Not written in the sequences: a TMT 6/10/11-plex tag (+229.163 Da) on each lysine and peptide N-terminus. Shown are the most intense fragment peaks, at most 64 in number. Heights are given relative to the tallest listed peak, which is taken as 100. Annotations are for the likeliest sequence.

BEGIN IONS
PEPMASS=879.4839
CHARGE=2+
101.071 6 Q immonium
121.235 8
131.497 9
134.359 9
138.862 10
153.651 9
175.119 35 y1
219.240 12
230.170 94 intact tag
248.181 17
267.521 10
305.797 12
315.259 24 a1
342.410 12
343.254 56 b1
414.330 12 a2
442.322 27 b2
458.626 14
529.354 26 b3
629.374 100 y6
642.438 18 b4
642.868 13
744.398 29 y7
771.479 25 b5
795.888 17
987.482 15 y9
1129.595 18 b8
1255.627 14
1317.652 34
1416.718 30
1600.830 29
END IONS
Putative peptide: LVSLEQDDGGQVLR
Posterior probability: 99%
Mods: only the fixed ones; Monoisotopic mass: 1756.9522 Da; Precursor error: +0.6 ppm; Share of listed intensity explained: 65%; Backbone bonds with an ion: 8 of 13; Neutral mass: 1756.953 Da; Order not shown by the fragments: Q6-D7, G9-L13

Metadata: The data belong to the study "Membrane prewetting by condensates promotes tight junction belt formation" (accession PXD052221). This sample is of Canis lupus familiaris origin. Sample details: strain: MDCK-II. Enzyme used for proteolysis: trypsin. Source instrument: Orbitrap Fusion Lumos.